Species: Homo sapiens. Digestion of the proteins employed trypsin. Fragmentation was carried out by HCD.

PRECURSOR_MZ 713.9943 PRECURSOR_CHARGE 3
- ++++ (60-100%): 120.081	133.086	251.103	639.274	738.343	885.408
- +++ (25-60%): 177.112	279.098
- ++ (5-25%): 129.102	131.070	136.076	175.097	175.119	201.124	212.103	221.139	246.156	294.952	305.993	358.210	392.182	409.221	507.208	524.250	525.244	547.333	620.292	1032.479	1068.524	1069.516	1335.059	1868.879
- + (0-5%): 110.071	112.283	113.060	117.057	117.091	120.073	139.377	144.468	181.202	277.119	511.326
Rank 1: DYLDLTASNNFFVDDYAR isolated at M+1, highly likely
Chemical formula: C96H135N23O33
Calculated mass: 2137.9593 Da
Order not fixed by the main ion series: D1-Y2, T6-N10
Interpreted peaks: 120.081 -> F immonium | 738.343 -> y6 | 639.274 -> y5 | 251.103 -> a2 | 885.408 -> y7 | 279.098 -> b2 | 409.221 -> y3 | 524.250 -> y4 | 507.208 -> b4 | 620.292 -> b5 | 136.076 -> Y immonium | 1032.479 -> y8 | 392.182 -> b3 | 175.119 -> y1 | 246.156 -> y2